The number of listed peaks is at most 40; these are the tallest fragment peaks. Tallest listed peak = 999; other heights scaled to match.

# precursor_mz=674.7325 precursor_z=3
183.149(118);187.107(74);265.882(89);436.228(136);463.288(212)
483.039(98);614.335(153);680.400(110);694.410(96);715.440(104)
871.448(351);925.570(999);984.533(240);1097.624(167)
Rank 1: K[Carboxymethyl]ISNIQELLPLLEQVVK [0.40]; else anything else [0.60]
Precursor neutral mass: 2021.176 Da
What each peak is: 436.228 = b7²⁺, 463.288 = y8²⁺, 680.400 = int. PLLEQV, 871.448 = b7, 925.570 = y8, 984.533 = b8, 1097.624 = b9

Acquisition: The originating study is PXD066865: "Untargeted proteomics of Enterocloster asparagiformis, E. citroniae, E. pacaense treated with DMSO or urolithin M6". The digesting enzyme was trypsin. MS used: Orbitrap Fusion.